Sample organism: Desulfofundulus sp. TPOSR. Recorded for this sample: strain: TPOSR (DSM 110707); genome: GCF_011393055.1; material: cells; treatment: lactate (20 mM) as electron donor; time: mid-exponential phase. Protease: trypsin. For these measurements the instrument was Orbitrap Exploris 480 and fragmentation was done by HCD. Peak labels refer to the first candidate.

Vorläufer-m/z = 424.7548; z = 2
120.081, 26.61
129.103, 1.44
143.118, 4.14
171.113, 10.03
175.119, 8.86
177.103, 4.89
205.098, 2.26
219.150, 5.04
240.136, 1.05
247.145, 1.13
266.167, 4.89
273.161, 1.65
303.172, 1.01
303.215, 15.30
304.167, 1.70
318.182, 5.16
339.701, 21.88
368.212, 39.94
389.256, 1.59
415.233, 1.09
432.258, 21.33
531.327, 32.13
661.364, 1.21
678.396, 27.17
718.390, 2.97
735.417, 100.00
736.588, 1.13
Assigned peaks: {"immonium F": 120.081, "a(2)": 143.118, "b(2)": 171.113, "y(1)": 175.119, "int(GF-28)": 177.103, "int(GF)": 205.098, "int(FV-28)": 219.150, "int(FV)": 247.145, "y(4)^2+": 266.167, "y(2)": 303.215, "int(GFV)": 304.167, "b(3)": 318.182, "y(5)^2+": 339.701, "y(6)^2+": 368.212, "y(3)-17": 415.233, "y(3)": 432.258, "y(4)": 531.327, "y(5)-17": 661.364, "y(5)": 678.396, "y(6)-17": 718.390, "y(6)": 735.417}
First choice: IGFVEKR 99%
Modifications: none
Elemental formula: C39H65N11O10
Monoisotopic mass: 847.4916 Da
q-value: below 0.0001
Neutral mass: 847.495 Da